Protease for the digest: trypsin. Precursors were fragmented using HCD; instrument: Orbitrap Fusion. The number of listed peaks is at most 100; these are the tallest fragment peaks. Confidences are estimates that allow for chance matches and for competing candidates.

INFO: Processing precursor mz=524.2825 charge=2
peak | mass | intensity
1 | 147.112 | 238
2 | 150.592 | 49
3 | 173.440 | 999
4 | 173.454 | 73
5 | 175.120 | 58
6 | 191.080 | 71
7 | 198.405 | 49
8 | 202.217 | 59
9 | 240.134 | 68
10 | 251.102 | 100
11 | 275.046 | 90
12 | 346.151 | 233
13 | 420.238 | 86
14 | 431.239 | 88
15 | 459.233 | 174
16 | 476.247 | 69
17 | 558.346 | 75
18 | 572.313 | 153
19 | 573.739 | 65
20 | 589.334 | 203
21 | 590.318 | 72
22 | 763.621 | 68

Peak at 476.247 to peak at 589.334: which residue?
The step is 113.087; leucine or isoleucine (L/I) has residue mass 113.084 and matches it.

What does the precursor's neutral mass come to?
The m/z less the proton mass (1.00728), all multiplied by 2, is 1046.550 Da.

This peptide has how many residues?
The peptide has 10 residues.

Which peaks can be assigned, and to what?
147.112 -> y1 +K, 476.247 -> y5, 589.334 -> y6 +L, 420.238 -> y8++ +HL, 346.151 -> b3 +[-17.0265]-QPH, 459.233 -> b4 +L, 572.313 -> b5 +L, 191.080 -> b2-H2O, 431.239 -> a4

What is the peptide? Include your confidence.
[-17.0265]-QPHLLSGGQK
P(correct): 0.99